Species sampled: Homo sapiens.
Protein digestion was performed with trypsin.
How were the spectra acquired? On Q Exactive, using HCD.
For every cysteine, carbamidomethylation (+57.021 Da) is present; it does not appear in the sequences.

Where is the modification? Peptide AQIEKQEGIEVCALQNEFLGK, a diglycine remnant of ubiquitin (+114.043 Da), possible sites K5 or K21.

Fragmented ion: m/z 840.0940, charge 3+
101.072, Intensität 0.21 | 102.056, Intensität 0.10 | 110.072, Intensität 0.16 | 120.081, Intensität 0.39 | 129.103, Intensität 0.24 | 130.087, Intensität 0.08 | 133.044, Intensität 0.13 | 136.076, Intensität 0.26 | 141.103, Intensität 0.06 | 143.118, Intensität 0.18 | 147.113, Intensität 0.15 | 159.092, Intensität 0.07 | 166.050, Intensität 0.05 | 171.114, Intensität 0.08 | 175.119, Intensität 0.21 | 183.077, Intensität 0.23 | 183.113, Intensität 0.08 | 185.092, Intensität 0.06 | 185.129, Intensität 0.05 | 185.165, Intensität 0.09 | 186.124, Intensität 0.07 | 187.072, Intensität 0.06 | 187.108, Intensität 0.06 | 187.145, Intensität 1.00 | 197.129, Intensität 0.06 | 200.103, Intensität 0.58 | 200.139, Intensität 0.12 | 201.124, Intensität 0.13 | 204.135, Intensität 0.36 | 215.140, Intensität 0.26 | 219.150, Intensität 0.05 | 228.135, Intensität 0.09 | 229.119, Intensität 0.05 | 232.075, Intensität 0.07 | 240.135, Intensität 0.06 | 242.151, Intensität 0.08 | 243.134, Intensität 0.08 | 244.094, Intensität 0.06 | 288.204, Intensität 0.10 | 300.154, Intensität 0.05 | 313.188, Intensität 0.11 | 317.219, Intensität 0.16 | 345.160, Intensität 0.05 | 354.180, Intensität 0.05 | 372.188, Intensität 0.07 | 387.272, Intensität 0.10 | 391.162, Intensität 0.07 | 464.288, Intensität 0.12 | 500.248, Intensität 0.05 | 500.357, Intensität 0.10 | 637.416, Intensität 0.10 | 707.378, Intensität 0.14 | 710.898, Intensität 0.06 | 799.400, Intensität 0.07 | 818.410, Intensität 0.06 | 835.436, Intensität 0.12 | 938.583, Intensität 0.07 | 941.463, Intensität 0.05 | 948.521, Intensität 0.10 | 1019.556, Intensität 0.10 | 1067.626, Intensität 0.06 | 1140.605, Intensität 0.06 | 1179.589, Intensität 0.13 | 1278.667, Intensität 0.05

With the modification on K5 there is a fit to y1 at 147.113, y2 at 204.135 and y3 at 317.219; with it on K21 there is not. The answer is K5, corresponding to AQIEK[+114.0429]QEGIEVCALQNEFLGK.

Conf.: 99%
Peaks accounted for:
| m/z | ion |
|---|---|
| 147.113 | y1 |
| 204.135 | y2 |
| 317.219 | y3 |
| 464.288 | y4 |
| 707.378 | y6 |
| 835.436 | y7 |
| 948.521 | y8 |
| 1019.556 | y9 |
| 1179.589 | y10 |
| 1278.667 | y11 |
| 200.103 | b2 |
| 313.188 | b3 |
| 941.463 | b7 |
| 129.103 | y1-H2O |
| 130.087 | y1-NH3 |
| 186.124 | y2-H2O |
| 187.108 | y2-NH3 |
| 818.410 | y7-NH3 |
| 183.077 | b2-NH3 |
| 300.154 | int(EGI) |
| 345.160 | int(CAL) |
| 391.162 | int(NEF) |
| 500.248 | int(EK[+114.0429]Q) |
| 101.072 | Imm-Q |
| 102.056 | Imm-E |
| 120.081 | Imm-F |
| 133.044 | Imm-C(cam) |